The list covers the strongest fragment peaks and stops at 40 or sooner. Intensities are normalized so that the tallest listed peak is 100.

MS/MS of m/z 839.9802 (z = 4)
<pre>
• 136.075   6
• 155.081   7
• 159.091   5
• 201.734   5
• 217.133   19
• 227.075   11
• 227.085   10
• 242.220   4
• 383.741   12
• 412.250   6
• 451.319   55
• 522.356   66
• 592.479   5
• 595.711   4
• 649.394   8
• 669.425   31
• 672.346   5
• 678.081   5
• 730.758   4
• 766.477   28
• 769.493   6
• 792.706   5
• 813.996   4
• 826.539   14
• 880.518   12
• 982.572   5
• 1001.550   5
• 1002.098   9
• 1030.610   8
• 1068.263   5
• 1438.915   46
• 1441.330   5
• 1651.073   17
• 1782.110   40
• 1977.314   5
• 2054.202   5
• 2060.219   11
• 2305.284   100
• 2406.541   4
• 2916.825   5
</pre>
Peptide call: (+304.21)-GK(+304.21)K(+304.21)PDVIMYGGMDATGGPFAK(+304.21) [99%]
Mods: a TMTpro tag on the N-terminus, a TMTpro tag on K2, a TMTpro tag on K3 and a TMTpro tag on K21; Molecular formula: C127[13C]28H250N28[15N]8O40S2; Monoisotopic mass: 3355.8779 Da; Error: +4.1 ppm; Explained intensity: 72%; Cleavages seen: 12 of 20; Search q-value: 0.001; Stretches of unproven order: G1-D5, Y9-M12, A14-T15
Peaks accounted for: [(2305.28, "b13"), (522.36, "y2"), (451.32, "y1"), (1438.92, "b5"), (1782.11, "b8"), (669.43, "y3"), (766.48, "y4"), (1651.07, "b7"), (880.52, "y6"), (383.74, "y4^2"), (155.08, "int(GP)"), (769.49, "b6^2"), (412.25, "y5^2"), (136.08, "Y immonium"), (730.76, "b12^3")]

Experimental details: Enzymatic digestion was performed using trypsin. The mass spectrometer used for acquisition was Orbitrap Exploris 480. Peaks come from MaxQuant's processed lists, in which most multiply charged fragments are given as 1+.